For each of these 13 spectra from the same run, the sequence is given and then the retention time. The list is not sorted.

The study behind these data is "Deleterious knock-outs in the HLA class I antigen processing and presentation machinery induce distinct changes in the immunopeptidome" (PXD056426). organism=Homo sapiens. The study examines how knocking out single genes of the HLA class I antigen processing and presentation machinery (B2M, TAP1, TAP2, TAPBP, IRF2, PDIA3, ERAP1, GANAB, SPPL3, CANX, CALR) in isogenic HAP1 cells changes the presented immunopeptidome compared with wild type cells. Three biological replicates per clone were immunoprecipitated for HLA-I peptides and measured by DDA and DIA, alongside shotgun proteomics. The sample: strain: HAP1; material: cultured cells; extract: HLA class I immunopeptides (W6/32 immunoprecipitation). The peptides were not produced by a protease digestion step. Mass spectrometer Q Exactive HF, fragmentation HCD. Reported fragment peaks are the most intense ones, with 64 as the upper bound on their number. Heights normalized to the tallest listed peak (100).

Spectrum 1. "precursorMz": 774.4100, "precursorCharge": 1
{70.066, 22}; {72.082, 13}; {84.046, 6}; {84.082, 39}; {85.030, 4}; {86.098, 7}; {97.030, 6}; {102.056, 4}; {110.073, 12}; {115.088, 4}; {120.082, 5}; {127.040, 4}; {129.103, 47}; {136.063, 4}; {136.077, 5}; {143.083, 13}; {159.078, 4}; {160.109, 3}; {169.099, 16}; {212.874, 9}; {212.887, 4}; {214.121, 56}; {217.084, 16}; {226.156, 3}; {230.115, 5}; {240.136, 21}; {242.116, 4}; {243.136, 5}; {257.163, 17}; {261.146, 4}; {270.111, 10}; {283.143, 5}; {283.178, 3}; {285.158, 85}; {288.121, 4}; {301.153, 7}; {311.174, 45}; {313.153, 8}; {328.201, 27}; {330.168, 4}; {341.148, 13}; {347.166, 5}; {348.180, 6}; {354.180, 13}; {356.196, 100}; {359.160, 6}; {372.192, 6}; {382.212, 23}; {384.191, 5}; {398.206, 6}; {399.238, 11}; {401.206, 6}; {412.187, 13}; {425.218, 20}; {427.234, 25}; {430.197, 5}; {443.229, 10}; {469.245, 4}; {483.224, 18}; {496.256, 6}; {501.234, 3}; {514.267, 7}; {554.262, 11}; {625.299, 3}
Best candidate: AAAAAASEL (0.90); or AASAAAAEL (0.05)
Peak labels (top candidate):
84.046	imm E-18
86.098	imm L/I
102.056	imm E
115.088	a2
143.083	b2
214.121	b3
230.115	int AAS
243.136	y2-18
257.163	a4
261.146	y2
270.111	int ASE-18
285.158	b4
288.121	int ASE
301.153	int AAAS
328.201	a5
330.168	y3-18
348.180	y3
356.196	b5
359.160	int AASE
399.238	a6
401.206	y4-18
427.234	b6
496.256	b7-18
514.267	b7
625.299	b8-18
Retention time: 47.5 min

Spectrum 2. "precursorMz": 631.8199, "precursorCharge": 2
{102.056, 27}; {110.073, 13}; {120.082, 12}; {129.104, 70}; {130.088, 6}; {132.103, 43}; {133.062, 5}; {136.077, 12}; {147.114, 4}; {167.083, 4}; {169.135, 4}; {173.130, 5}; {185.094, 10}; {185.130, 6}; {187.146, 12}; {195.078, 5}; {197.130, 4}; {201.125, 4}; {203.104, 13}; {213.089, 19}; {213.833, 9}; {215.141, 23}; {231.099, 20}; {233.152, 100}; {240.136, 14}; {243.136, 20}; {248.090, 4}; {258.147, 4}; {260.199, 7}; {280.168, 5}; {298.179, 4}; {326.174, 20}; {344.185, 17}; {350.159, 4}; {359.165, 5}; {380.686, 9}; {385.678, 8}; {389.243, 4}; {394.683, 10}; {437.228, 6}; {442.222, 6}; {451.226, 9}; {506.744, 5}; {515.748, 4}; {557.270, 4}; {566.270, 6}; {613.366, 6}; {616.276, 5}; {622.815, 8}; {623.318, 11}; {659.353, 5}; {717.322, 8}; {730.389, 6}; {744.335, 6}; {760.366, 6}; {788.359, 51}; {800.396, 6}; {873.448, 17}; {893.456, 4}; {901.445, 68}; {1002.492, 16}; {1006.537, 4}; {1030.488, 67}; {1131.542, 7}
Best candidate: TEDRNTALETL (0.99)
Peak labels:
102.056	imm E
132.103	y1
185.130	int AL
203.104	a2
213.089	b2-18
215.141	y2-18
231.099	b2
233.152	y2
243.136	int LE
344.185	y3-18
350.159	b6-18^2+
359.165	b6^2+
385.678	b7-18^2+
394.683	b7^2+
442.222	b8-18^2+
451.226	b8^2+
506.744	b9-18^2+
515.748	b9^2+
557.270	b10-18^2+
566.270	b10^2+
616.276	b5
622.815	p-18^2+
623.318	p-18^2+ isotope
717.322	b6
760.366	a7
788.359	b7
873.448	a8
901.445	b8
1002.492	a9
1030.488	b9
1131.542	b10
Retention time: 58.2 min

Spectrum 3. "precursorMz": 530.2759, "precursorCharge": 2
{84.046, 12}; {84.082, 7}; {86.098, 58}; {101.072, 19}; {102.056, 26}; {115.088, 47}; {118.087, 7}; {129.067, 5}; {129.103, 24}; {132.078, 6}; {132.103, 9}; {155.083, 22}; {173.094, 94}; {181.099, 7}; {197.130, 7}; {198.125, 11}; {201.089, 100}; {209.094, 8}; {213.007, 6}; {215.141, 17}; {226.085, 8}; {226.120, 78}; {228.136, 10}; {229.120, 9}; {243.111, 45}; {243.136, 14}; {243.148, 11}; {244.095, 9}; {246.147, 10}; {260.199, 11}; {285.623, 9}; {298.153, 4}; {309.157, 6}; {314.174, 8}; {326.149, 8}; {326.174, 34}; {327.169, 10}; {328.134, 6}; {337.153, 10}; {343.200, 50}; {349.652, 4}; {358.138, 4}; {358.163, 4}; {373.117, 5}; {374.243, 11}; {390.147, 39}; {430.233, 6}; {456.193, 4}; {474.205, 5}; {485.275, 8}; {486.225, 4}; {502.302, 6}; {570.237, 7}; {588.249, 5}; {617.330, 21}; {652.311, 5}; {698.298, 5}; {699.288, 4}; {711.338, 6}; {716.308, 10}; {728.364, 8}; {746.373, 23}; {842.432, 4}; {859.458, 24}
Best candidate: AELEDQNKL (0.99)
Peak labels:
84.046	imm E-18
84.082	imm K-17
86.098	imm L/I
101.072	imm Q
102.056	imm E
132.103	y1
173.094	a2
201.089	b2
260.199	y2
314.174	b3
358.138	int DQN
358.163	int LED
374.243	y3
430.233	y7^2+
485.275	y4-17
486.225	int LEDQ
502.302	y4
617.330	y5
728.364	y6-18
746.373	y6
842.432	y7-17
859.458	y7
Retention time: 42.1 min

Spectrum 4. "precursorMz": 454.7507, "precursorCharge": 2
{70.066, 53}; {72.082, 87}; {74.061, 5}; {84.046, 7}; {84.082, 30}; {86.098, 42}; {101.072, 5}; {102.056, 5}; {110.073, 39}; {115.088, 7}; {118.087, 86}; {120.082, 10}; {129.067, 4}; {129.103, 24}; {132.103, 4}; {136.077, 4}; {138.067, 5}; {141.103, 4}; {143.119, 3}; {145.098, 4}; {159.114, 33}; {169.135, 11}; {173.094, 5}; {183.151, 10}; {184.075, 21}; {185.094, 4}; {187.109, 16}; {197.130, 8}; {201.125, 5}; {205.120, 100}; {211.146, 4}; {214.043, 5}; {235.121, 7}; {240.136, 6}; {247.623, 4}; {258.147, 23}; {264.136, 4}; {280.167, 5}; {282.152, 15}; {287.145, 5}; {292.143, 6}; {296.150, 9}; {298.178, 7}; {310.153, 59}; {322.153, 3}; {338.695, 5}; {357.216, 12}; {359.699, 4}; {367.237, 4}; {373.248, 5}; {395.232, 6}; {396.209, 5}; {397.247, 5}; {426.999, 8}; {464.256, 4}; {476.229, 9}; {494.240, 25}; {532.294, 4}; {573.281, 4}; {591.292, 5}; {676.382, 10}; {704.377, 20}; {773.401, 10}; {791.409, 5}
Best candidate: TAHPSPLSV (0.99)
Peak labels:
70.066	imm P
72.082	imm V
74.061	a1
86.098	imm L/I
110.073	imm H
118.087	y1
145.098	a2
173.094	b2
183.151	int PL-28
185.094	int PS
187.109	y2-18
201.125	int LS
205.120	y2
211.146	int PL
235.121	int HP
247.623	b5^2+
280.167	int SPL-18
287.145	b6-18^2+
292.143	b3-18
296.150	b6^2+
298.178	int SPL
310.153	b3
322.153	int HPS
359.699	y7-18^2+
395.232	int PSPL
396.209	b8^2+
397.247	y4-18
476.229	b5-18
494.240	b5
573.281	b6-18
591.292	b6
676.382	a7
704.377	b7
773.401	b8-18
791.409	b8
Retention time: 52.2 min

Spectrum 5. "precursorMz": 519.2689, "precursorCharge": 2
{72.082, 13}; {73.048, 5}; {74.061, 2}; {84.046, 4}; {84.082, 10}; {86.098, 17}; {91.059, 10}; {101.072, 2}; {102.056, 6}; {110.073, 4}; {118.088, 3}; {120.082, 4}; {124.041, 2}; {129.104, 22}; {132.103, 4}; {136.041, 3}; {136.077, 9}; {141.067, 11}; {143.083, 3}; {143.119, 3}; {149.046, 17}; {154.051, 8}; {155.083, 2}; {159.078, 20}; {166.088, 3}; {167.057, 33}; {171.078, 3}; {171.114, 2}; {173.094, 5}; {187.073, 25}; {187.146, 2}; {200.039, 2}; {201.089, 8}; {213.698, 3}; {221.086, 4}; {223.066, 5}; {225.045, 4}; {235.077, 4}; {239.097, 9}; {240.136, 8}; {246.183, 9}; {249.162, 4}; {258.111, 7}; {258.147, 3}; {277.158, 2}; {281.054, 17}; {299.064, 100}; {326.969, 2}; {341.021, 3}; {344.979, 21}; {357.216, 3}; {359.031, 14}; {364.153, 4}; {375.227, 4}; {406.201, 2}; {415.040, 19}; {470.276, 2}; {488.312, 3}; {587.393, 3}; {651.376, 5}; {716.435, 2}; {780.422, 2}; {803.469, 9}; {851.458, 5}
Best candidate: GEAEYIEKV (0.99)
Peak labels:
72.082	imm V
84.046	imm E-18
84.082	imm K-17
86.098	imm L/I
102.056	imm E
118.088	y1
136.077	imm Y
159.078	a2
187.073	b2
246.183	y2
258.111	b3
357.216	y3-18
364.153	int AEY
375.227	y3
406.201	int EYI
488.312	y4
651.376	y5
780.422	y6
851.458	y7
Retention time: 54.3 min

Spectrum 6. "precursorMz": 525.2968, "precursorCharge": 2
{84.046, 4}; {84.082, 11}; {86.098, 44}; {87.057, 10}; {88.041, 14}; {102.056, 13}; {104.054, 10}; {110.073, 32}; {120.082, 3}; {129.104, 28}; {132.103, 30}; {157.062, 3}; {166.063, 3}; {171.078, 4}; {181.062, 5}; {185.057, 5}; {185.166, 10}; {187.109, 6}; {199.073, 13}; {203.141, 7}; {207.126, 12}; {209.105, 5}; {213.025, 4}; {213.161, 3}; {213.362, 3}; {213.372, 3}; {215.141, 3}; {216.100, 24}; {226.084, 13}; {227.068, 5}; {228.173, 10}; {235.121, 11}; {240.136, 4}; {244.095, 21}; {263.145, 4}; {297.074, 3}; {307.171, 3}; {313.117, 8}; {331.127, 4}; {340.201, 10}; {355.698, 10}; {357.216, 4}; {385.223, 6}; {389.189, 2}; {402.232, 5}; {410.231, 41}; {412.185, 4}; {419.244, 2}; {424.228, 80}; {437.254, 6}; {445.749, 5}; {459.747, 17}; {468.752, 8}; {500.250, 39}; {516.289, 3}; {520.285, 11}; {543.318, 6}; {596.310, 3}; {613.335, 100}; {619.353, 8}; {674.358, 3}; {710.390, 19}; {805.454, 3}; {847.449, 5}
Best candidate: RLDDLPHAL (0.99)
Peak labels:
86.098	imm L/I
88.041	imm D
110.073	imm H
132.103	y1
203.141	y2
207.126	int PH-28
209.105	int HA
235.121	int PH
307.171	b5^2+
340.201	y3
355.698	b6^2+
385.223	b3
419.244	y4-18
424.228	b7^2+
437.254	y4
459.747	b8^2+
500.250	b4
516.289	p-18^2+
596.310	b5-17
613.335	b5
710.390	b6
847.449	b7
Retention time: 66.4 min

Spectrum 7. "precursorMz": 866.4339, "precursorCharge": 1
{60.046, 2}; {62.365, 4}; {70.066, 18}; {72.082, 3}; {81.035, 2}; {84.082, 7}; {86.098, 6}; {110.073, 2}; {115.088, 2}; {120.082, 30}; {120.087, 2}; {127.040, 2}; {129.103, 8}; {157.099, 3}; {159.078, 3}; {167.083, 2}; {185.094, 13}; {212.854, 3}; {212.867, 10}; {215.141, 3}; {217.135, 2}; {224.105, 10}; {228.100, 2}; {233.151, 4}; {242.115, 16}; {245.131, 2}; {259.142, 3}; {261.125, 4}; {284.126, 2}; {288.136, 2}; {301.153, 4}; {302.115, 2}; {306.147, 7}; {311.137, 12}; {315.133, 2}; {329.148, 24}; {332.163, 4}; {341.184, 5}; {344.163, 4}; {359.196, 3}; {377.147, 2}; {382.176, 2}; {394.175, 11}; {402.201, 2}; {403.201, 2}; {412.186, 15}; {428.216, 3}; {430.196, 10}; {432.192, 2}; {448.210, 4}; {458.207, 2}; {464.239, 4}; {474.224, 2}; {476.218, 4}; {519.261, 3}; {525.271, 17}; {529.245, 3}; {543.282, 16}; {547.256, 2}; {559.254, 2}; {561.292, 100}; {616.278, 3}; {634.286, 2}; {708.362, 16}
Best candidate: SAFPSGSTL (0.99)
Peak labels:
60.046	a1
70.066	imm P
86.098	imm L/I
120.082	imm F
157.099	int PS-28
159.078	b2
167.083	int PS-18
185.094	int PS
215.141	y2-18
217.135	int FP-28
224.105	int PSG-18
233.151	y2
242.115	int PSG
245.131	int FP
306.147	b3
329.148	int PSGS
332.163	int FPS
359.196	y4-18
403.201	b4
430.196	int PSGST
464.239	y5
519.261	a6
529.245	b6-18
543.282	y6-18
547.256	b6
561.292	y6
616.278	b7-18
634.286	b7
708.362	y7
Retention time: 72.0 min

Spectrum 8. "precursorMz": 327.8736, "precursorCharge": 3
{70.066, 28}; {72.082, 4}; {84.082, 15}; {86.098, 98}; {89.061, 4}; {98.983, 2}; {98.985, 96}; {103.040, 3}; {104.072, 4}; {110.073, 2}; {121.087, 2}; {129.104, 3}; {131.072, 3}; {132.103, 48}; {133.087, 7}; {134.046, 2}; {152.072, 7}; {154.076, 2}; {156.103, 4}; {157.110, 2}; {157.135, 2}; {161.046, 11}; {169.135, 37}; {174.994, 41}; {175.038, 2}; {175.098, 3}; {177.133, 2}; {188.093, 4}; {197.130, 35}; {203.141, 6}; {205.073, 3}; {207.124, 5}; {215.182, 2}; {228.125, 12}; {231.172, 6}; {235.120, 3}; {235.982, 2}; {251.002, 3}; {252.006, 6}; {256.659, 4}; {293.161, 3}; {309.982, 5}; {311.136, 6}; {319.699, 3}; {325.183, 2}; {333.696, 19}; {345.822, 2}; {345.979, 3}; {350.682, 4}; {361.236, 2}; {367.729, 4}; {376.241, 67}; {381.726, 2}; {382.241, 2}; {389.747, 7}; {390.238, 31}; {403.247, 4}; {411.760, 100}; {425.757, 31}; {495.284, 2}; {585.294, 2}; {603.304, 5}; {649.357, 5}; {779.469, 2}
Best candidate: RAQRPGLAL (0.99)
Peak labels:
70.066	imm P
86.098	imm L/I
132.103	y1
203.141	y2
256.659	b4^2+
325.183	b6-17^2+
333.696	b6^2+
381.726	b7-17^2+
390.238	b7^2+
425.757	b8^2+
495.284	b4-17
649.357	b6-17
779.469	b7
Retention time: 43.3 min

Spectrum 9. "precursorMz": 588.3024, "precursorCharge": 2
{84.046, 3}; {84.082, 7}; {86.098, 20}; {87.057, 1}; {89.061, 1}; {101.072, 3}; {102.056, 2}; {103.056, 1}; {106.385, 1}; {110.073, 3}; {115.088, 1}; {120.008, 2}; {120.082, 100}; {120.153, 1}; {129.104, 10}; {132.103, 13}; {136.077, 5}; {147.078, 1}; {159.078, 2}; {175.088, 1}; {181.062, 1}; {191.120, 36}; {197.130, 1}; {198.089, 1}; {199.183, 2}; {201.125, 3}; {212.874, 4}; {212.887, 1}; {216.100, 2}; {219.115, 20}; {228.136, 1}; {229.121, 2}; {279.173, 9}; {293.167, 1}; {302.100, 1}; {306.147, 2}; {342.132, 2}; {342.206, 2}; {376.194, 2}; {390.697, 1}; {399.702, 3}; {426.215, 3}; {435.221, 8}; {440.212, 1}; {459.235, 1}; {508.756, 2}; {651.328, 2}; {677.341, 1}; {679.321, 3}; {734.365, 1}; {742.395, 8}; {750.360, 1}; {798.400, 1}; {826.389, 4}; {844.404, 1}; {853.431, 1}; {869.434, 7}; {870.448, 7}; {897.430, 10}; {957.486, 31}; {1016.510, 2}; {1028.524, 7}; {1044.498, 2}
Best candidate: FASQSRGYFL (0.99)
Peak labels:
84.046	imm Q-17
86.098	imm L/I
101.072	imm Q
120.082	imm F
132.103	y1
136.077	imm Y
159.078	int AS
191.120	a2
198.089	int SQ-18
216.100	int SQ
219.115	b2
279.173	y2
306.147	b3
440.212	b8-18^2+
459.235	int SQSR
677.341	b6
734.365	b7
742.395	y6
853.431	y7-17
869.434	a8
870.448	y7
897.430	b8
957.486	y8
1016.510	a9
1028.524	y9
1044.498	b9
Retention time: 73.9 min

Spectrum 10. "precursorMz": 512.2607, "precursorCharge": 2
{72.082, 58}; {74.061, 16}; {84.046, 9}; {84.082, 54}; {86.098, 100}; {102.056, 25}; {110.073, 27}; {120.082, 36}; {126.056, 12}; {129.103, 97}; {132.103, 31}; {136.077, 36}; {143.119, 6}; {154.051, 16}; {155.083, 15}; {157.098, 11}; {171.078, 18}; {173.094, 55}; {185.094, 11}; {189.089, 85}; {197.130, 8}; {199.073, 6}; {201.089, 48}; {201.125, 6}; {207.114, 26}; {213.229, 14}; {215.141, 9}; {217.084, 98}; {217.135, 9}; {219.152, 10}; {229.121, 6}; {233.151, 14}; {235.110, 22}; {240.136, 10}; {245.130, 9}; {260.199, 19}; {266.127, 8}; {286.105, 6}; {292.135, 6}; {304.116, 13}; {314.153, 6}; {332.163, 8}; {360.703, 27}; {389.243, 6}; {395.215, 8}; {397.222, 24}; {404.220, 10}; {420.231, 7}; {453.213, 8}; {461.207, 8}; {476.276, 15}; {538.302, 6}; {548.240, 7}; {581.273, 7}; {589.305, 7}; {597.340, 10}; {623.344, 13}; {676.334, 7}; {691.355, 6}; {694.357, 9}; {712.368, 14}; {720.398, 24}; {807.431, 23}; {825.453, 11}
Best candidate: SESPFSEKL (0.99)
Peak labels:
84.046	imm E-18
84.082	imm K-17
86.098	imm L/I
102.056	imm E
120.082	imm F
132.103	y1
189.089	a2
199.073	b2-18
217.084	b2
260.199	y2
286.105	b3-18
304.116	b3
314.153	int SPF-18
332.163	int SPF
360.703	y6^2+
389.243	y3
395.215	y7-18^2+
404.220	y7^2+
461.207	int ESPF
476.276	y4
548.240	b5
589.305	int PFSEK
623.344	y5
720.398	y6
807.431	y7
Retention time: 63.1 min

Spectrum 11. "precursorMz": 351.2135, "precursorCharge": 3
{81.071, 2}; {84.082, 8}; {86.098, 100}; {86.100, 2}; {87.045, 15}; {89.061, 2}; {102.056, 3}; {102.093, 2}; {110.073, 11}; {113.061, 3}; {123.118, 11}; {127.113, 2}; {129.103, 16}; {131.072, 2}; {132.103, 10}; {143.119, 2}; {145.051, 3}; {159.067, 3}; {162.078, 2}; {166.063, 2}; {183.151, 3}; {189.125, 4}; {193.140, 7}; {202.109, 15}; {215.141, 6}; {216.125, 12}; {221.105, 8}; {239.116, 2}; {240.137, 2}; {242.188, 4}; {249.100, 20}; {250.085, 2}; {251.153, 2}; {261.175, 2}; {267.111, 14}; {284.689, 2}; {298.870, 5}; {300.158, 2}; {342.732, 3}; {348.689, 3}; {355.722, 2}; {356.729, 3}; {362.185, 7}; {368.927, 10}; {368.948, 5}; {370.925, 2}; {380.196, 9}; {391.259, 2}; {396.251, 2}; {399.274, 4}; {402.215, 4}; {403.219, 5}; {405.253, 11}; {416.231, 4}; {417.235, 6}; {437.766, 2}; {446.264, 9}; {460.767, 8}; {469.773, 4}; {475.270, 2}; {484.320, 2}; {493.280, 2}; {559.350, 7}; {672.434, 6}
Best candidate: LEHLLKEGL (0.99)
Peak labels:
84.082	imm K-17
86.098	imm L/I
102.056	imm E
110.073	imm H
132.103	y1
189.125	y2
215.141	a2
239.116	int EH-28
242.188	int LK
249.100	int EH-18
251.153	int HL
267.111	int EH
300.158	y3-18
362.185	b3-18
380.196	b3
405.253	y7^2+
446.264	y4
460.767	b8^2+
469.773	y8^2+
475.270	b4-18
484.320	int LLKE
493.280	b4
559.350	y5
672.434	y6
Retention time: 58.4 min

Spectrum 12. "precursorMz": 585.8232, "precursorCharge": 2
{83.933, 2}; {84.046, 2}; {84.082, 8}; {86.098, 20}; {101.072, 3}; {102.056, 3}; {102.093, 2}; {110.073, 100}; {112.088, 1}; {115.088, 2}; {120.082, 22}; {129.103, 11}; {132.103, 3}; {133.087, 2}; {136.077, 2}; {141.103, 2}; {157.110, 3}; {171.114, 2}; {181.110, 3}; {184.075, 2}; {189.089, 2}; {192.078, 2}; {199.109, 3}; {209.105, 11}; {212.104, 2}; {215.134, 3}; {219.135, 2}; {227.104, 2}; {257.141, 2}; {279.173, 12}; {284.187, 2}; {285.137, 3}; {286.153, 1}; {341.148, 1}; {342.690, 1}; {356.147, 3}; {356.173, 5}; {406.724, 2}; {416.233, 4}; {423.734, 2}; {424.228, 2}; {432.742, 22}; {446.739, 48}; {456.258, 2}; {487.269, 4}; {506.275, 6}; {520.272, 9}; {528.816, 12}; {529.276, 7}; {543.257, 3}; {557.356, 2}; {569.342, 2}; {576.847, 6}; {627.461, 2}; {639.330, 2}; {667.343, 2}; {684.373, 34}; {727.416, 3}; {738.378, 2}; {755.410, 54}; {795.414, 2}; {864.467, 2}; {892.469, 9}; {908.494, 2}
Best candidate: REAVLDAHFL (0.99)
Peak labels:
84.046	imm E-18
86.098	imm L/I
102.056	imm E
110.073	imm H
112.088	imm R-17
120.082	imm F
132.103	y1
171.114	int AV
181.110	int AH-28
209.105	int AH
257.141	int HF-28
279.173	y2
285.137	int HF
286.153	b2
342.690	b6^2+
356.173	int AHF
416.233	y3
446.739	b8^2+
456.258	b4
487.269	y4
520.272	b9^2+
569.342	b5
667.343	b6-17
684.373	b6
727.416	a7
738.378	b7-17
755.410	b7
864.467	a8
892.469	b8
Retention time: 75.4 min

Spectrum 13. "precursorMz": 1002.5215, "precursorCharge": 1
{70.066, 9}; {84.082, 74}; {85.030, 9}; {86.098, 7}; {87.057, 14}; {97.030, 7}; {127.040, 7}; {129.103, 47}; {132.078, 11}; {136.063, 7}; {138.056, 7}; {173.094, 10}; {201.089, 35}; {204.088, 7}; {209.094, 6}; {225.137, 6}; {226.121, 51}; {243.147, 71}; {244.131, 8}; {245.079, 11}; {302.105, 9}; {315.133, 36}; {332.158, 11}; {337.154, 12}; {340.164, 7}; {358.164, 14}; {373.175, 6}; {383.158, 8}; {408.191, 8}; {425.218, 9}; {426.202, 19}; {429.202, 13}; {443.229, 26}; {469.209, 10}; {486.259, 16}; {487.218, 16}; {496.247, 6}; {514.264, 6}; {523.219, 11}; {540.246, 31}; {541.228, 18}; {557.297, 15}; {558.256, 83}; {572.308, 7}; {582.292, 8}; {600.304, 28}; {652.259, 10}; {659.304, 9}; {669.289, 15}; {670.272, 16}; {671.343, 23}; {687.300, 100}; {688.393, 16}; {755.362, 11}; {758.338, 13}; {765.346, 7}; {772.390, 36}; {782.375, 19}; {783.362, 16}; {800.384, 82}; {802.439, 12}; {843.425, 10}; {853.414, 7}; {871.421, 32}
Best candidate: AENKDEIAL (0.99)
Peak labels:
84.082	imm K-17
86.098	imm L/I
87.057	imm N
173.094	a2
201.089	b2
243.147	int NK
244.131	int KD
245.079	int DE
315.133	b3
358.164	int DEI
373.175	int KDE
425.218	b4-18
426.202	b4-17
429.202	int DEIA
443.229	b4
486.259	int KDEI
487.218	int ENKD
540.246	b5-18
541.228	b5-17
558.256	b5
659.304	a6
669.289	b6-18
670.272	b6-17
687.300	b6
688.393	y6
772.390	a7
782.375	b7-18
783.362	b7-17
800.384	b7
802.439	y7
843.425	a8
853.414	b8-18
871.421	b8
Retention time: 53.0 min